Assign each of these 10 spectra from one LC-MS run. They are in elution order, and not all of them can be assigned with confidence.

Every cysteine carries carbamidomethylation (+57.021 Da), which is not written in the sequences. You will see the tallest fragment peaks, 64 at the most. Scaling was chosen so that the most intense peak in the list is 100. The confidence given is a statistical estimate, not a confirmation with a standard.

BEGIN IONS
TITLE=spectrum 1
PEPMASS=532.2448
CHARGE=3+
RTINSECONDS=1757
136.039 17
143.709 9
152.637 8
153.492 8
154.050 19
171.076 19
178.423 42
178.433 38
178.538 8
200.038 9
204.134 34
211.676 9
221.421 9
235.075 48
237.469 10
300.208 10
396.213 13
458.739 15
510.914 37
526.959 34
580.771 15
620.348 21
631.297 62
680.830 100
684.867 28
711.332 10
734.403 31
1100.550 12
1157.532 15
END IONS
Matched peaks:
y2 204.134
y8++ 458.739
y10++ 580.771
y11++ 631.297
y12++ 680.830
b2 235.075
b2-CH4SO 171.076
parent-CH4SO+++ 510.914
Call: SM[+15.9949]VTEDLCRAPDGK (confidence 90%)
Modifications: oxidation on M2
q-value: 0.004
Protein match: Complement C1q subcomponent subunit A (C1QA, P02745)
Protein positions: 19-32
Peptide ends: one end was not made by the enzyme

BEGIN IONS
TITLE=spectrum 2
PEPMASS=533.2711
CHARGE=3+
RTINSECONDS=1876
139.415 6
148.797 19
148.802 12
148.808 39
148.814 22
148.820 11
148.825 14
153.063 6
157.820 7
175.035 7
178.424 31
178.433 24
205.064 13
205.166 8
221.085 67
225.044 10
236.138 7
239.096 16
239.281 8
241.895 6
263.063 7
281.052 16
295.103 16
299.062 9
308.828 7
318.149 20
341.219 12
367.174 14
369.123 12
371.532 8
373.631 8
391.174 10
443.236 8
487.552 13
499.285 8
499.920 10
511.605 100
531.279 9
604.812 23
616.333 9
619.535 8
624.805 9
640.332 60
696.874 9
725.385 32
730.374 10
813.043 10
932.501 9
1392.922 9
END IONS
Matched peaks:
y3 341.219
y6 616.333
y9 932.501
y10++ 531.279
y11++ 604.812
y12++ 640.332
y13++ 696.874
y14++ 725.385
b2 205.064
b3 318.149
parent-CH4SO+++ 511.605
Call: M[+15.9949]GLAFESTKSTSPPK picked at isotope +1 (confidence 99%)
Modifications: oxidation on M1
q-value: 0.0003
Protein match: Apolipoprotein B-100 (APOB, P04114)
Protein positions: 306-320

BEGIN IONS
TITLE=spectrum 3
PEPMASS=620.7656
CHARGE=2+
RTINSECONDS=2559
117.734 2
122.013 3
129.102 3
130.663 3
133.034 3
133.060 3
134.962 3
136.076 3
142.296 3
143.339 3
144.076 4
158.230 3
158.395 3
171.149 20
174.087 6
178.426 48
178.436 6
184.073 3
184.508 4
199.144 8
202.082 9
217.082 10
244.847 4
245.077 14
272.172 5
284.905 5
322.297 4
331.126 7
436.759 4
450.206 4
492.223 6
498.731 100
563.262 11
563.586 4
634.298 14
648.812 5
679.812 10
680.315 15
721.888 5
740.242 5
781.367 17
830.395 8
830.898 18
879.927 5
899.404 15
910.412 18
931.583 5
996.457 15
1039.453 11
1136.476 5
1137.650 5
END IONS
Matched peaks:
y4 492.223
y5 563.262
y6 634.298
y7 781.367
y8 910.412
y9 1039.453
b2 202.082
b3 331.126
b2-H2O 184.073
a2 174.087
Call: NSEEFAAAMS[+27.9949]R (confidence 80%); else other (confidence 20%)

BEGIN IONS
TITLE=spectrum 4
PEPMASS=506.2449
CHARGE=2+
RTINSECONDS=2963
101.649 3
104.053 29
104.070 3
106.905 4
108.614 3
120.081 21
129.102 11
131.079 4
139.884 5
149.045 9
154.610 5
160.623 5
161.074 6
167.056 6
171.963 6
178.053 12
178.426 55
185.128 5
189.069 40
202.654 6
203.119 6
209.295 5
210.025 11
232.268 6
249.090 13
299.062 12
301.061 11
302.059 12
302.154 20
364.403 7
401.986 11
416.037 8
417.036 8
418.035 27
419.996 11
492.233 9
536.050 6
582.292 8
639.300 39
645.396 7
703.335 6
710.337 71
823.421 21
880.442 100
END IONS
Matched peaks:
y4 492.233
y5 639.300
y6 710.337
y7 823.421
y8 880.442
b2 189.069
b3 302.154
y1-H2O 129.102
a2 161.074
internal LA 185.128
imm. M 104.053
imm. F 120.081
Call: MGLAFES[+27.9949]TK (confidence 55%); else MGLAFEST[+27.9949]K (confidence 30%)
The fragments leave the site open.
Protein match: Apolipoprotein B-100 (APOB, P04114)
Protein positions: 306-314

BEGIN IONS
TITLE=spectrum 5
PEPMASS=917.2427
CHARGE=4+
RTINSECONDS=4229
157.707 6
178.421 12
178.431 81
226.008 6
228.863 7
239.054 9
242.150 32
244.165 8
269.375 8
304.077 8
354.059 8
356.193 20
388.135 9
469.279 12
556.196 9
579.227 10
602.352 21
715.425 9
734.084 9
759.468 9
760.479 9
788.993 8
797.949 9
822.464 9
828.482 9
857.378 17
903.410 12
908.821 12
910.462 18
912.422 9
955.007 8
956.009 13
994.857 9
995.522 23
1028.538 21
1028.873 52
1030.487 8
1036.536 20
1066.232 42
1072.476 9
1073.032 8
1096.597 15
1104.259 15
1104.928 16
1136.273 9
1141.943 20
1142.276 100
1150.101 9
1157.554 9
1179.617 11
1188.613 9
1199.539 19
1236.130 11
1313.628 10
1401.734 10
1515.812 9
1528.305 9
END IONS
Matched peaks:
y11 1096.597
y16++ 797.949
y19++ 955.007
y20++ 1036.536
y22++ 1150.101
y26+++ 908.821
y28+++ 994.857
y29+++ 1028.538
y30+++ 1066.232
y32+++ 1141.943
b2 242.150
b3 356.193
b4 469.279
y29+++ isotope 1028.873
y32+++ isotope 1142.276
Call: IQNILTEEPKVTQVYAENGTVLQGSTVASVYKGK picked at isotope +1 (confidence 90%)
Modifications: none
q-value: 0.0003
Protein match: Serum paraoxonase/arylesterase 1 (PON1, P27169)
Protein positions: 307-340

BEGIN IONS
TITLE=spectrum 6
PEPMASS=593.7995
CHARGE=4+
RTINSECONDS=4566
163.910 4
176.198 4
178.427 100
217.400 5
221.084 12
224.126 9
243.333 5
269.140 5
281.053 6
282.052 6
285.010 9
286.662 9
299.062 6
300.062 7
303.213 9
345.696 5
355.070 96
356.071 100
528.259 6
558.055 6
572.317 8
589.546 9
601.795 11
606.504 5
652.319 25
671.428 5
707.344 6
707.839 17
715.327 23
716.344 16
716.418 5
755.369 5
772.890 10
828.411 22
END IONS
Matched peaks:
y2 303.213
y5 572.317
y5++ 286.662
y10++ 528.259
y11++ 601.795
y12++ 652.319
y13++ 716.344
y14++ 772.890
b6 715.327
b7 828.411
y13-H2O++ 707.344
y13-NH3++ 707.839
parent-NH3++++ 589.546
Call: DKDQEVLLQTFLD[-18.0106]DASPGDKR (confidence 15%); else DKDQEVLLQTFLDD[-18.0106]ASPGDKR (confidence 15%); else DKDQEVLLQTFLDDAS[-18.0106]PGDKR (confidence 10%); else other (confidence 60%)
The fragments leave the site open.

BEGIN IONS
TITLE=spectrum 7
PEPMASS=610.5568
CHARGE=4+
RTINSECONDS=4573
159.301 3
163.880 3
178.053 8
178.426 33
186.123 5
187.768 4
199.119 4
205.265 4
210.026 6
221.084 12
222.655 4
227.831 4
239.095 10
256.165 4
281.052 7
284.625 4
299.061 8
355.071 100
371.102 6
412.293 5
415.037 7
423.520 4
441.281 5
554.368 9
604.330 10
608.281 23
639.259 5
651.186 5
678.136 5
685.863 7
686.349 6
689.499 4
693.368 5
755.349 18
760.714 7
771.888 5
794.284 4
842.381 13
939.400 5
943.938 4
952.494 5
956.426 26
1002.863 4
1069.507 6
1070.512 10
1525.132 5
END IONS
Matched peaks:
y4 608.281
y5 755.349
y6 842.381
y7 956.426
y8 1069.507
b3 256.165
b5 441.281
b6 554.368
b12++ 604.330
b13++ 685.863
y7-NH3 939.400
internal LGKL 412.293
Call: AALGKLPQQANDYLNSFNW[+3.9949]ER (confidence 35%); else other (confidence 65%)

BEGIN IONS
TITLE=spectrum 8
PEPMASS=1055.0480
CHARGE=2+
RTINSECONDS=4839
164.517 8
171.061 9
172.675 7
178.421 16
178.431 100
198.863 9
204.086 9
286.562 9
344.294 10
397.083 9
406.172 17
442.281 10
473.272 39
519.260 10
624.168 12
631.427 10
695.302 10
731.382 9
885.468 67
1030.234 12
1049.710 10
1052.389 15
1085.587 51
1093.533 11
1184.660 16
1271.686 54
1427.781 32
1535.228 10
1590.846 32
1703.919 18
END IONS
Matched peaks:
y5 473.272
y9 885.468
y11 1085.587
y12 1184.660
y13 1271.686
y14 1427.781
y15 1590.846
y16 1703.919
b3 406.172
b4 519.260
b9-H2O 1093.533
Call: NYQLYK[+27.9949]SVSLPSLDPASAK (confidence 40%); else other (confidence 60%)

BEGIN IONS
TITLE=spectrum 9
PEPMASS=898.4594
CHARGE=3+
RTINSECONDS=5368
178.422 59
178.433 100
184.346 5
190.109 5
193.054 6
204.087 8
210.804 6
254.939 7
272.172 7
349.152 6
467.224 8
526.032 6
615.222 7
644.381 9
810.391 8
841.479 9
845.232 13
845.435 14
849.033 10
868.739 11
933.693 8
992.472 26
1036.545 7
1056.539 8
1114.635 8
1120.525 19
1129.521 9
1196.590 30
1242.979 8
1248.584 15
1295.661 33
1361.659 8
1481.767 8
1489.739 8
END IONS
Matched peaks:
y9 1120.525
y10 1248.584
y11 1361.659
y12 1489.739
b6 644.381
b9 845.435
b10 992.472
Call: GLFQVVSGGM[+15.9949]VLQLQQGDQVW[+31.9898]VEK (confidence 35%); else other (confidence 65%)

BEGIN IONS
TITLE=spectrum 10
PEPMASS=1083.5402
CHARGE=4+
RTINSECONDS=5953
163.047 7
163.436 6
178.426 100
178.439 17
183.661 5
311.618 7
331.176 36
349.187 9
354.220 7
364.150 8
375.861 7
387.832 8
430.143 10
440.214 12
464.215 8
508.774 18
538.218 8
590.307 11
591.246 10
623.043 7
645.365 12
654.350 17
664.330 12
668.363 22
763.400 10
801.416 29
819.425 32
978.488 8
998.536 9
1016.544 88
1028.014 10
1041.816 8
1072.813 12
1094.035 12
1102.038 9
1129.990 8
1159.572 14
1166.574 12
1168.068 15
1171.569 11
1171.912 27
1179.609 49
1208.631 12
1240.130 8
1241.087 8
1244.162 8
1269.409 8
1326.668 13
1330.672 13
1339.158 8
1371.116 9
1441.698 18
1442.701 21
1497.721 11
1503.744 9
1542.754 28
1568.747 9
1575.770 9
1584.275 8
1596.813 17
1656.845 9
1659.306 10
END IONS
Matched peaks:
y2 349.187
y3 464.215
y5 664.330
y6 763.400
y9 1016.544
y9++ 508.774
y10 1179.609
y10++ 590.307
y11 1326.668
y12 1441.698
y13 1542.754
y31+++ 1171.569
b8 819.425
b21++ 1102.038
y2-H2O 331.176
y9-H2O 998.536
b5-H2O 440.214
b7-H2O 654.350
b8-H2O 801.416
internal TDF 364.150
internal PSVTLF 645.365
y31+++ isotope 1171.912
y12 isotope 1442.701
Call: SSPSVTLFPPSSEELETNKATLVCTITDFYPGVVTVDW[+15.9949]K (confidence 40%); else other (confidence 60%)

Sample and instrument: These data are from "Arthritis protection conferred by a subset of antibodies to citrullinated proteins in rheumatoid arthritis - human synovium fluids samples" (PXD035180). The biological source of the sample is Homo sapiens. Sample conditions: material: synovial fluid, immunoprecipitated; clinical group: rheumatoid arthritis. enzyme=trypsin. The instrument in this experiment was Orbitrap Fusion Lumos; ions were fragmented by HCD.